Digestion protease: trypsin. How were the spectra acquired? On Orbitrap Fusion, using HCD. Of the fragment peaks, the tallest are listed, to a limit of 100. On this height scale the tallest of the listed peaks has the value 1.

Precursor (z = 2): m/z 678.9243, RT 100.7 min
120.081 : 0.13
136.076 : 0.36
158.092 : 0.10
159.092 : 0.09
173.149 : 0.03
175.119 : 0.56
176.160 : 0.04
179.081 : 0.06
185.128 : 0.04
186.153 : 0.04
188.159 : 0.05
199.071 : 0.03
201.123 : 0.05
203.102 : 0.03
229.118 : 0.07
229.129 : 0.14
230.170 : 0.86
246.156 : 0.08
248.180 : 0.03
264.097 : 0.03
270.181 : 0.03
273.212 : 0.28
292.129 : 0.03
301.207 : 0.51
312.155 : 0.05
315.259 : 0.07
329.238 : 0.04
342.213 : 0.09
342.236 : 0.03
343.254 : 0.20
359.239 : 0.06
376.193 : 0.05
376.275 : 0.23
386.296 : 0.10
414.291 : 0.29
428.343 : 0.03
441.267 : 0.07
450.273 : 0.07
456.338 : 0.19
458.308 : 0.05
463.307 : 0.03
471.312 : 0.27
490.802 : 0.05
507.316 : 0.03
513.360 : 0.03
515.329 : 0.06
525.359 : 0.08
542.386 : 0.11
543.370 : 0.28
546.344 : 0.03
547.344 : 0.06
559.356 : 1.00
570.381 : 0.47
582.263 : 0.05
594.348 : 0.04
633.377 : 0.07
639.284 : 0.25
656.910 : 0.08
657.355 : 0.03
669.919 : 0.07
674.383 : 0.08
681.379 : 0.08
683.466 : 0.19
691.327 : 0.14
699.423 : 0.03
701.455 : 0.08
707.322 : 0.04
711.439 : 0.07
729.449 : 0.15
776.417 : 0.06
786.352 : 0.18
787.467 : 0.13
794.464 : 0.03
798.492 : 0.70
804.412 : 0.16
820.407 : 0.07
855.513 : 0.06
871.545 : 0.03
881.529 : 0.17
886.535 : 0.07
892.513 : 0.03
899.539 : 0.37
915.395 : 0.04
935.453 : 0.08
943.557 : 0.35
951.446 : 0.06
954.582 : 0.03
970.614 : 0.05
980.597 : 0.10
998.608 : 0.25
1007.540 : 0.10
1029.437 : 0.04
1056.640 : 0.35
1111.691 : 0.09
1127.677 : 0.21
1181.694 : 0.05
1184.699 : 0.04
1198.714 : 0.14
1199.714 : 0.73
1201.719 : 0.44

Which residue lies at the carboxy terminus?
Arginine, symbol R.

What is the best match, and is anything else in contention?
(+229.16)-ALGVLDTVIAR (prob. 0.99)

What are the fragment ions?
{"175.119": "y(1)", "246.156": "y(2)", "359.239": "y(3)", "458.308": "y(4)", "559.356": "y(5)", "674.383": "y(6)", "787.467": "y(7)", "886.535": "y(8)", "943.557": "y(9)", "1056.640": "y(10)", "301.207": "b(1)", "414.291": "b(2)", "471.312": "b(3)", "570.381": "b(4)", "683.466": "b(5)", "798.492": "b(6)", "899.539": "b(7)", "998.608": "b(8)", "1111.691": "b(9)", "158.092": "y(1)-NH3", "229.129": "y(2)-NH3", "342.213": "y(3)-NH3", "657.355": "y(6)-NH3", "881.529": "b(7)-H2O", "980.597": "b(8)-H2O", "273.212": "a(1)", "386.296": "a(2)", "542.386": "a(4)", "871.545": "a(7)", "970.614": "a(8)", "669.919": "precursor-H2O++", "185.128": "IA internal", "201.123": "TV internal", "229.118": "LD internal", "270.181": "LGV internal", "230.170": "cleaved tag"}

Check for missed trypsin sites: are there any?
The peptide contains none.

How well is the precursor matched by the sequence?
Theory gives m/z 678.9242; the error is then +0.1 ppm.

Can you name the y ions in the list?
y1, y2, y3, y4, y5, y6, y7, y8, y9 and y10.

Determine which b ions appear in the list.
b1, b2, b3, b4, b5, b6, b7, b8 and b9.